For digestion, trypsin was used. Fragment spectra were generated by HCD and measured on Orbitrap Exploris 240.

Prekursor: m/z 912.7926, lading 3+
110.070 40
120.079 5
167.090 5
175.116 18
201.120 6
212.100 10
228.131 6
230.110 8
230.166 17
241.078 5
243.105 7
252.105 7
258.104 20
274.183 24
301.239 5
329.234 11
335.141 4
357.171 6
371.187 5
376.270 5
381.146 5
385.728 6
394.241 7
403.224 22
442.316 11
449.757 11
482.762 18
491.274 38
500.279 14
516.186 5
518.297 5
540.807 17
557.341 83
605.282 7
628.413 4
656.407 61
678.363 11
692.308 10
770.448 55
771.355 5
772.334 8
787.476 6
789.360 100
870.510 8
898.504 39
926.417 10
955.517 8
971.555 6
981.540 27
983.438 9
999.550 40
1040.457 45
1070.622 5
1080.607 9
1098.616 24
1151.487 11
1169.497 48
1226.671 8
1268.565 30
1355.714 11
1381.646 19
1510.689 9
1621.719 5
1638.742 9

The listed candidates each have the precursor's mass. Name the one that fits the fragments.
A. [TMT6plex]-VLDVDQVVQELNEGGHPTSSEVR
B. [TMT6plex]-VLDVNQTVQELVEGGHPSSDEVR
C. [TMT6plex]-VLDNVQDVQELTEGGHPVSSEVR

Which one? B, [TMT6plex]-VLDVNQTVQELVEGGHPSSDEVR.

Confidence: confident, 99%
Peak annotations:
- y7, 789.360
- b3, 557.341
- b4, 656.407
- b5, 770.448
- y11, 1169.497
- y10, 1040.457
- immonium H, 110.070
- b7, 999.550
- b6, 898.504
- y12, 1268.565
- b7-H2O, 981.540
- y2, 274.183
- b8, 1098.616
- y3, 403.224
- QE internal, 258.104
- y13, 1381.646
- y1, 175.116
- whole tag, 230.166
- b2, 442.316
- b1, 329.234
- y11-H2O, 1151.487
- b10, 1355.714
- y8, 926.417
- QT-H2O internal, 212.100
- y6, 692.308
- y14, 1510.689
- y9, 983.438
- b8-H2O, 1080.607
- y15, 1638.742
- b9, 1226.671
- y7-NH3, 772.334
- a6, 870.510
- QT internal, 230.110
- NQ internal, 243.105
- y5, 605.282
- GGH internal, 252.105
- a7, 971.555
- VQE internal, 357.171
- VQ internal, 228.131
- TV internal, 201.120
- y15-NH3, 1621.719
- a1, 301.239
- EGGH internal, 381.146
- PSSDE internal, 516.186
- QEL internal, 371.187
- y7-H2O, 771.355
- a8, 1070.622
- a4, 628.413